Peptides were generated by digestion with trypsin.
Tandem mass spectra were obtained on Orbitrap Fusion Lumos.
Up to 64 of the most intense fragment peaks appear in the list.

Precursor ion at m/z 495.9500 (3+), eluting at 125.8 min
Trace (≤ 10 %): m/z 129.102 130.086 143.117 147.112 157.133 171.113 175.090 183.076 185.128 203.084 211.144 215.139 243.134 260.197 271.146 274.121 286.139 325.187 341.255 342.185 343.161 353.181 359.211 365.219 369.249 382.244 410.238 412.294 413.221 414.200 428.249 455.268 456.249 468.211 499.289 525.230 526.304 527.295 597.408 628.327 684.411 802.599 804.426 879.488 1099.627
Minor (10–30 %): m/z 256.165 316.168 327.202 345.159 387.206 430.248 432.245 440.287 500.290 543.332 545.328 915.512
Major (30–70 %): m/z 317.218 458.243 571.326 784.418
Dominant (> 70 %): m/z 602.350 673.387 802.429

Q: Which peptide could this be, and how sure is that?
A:
* MALAAILEAGLDGIK (prob. 99%)

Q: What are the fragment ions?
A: 129.102 -> y1-H2O, 130.086 -> y1-NH3, 143.117 -> GL-CO internal, 147.112 -> y1, 157.133 -> AL-CO internal, 171.113 -> GL internal, 175.090 -> a2, 185.128 -> AL internal, 203.084 -> b2, 215.139 -> LE-CO internal, 243.134 -> LE internal, 256.165 -> ALA internal, 260.197 -> y2, 286.139 -> GLD internal, 316.168 -> b3, 317.218 -> y3, 327.202 -> ALAA internal, 343.161 -> GLDG internal, 359.211 -> a4, 369.249 -> LAAI internal, 387.206 -> b4, 430.248 -> a5, 432.245 -> y4, 458.243 -> b5, 543.332 -> a6, 545.328 -> y5, 571.326 -> b6, 602.350 -> y6, 673.387 -> y7, 684.411 -> b7, 784.418 -> y8-H2O, 802.429 -> y8, 915.512 -> y9, 1099.627 -> y11

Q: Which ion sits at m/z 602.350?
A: The signal at m/z 602.350 is annotated y6: the last 6 residues (GLDGIK), charge 1+.

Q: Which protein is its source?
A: Glutamine synthetase (glnA, P0A040), residues 347 to 361 (not unique: other genes encoding it, 2).

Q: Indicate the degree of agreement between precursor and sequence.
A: Compared with the calculated m/z (495.9497), the error amounts to +0.6 ppm.

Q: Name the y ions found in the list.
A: y1, y2, y3, y4, y5, y6, y7, y8, y9 and y11.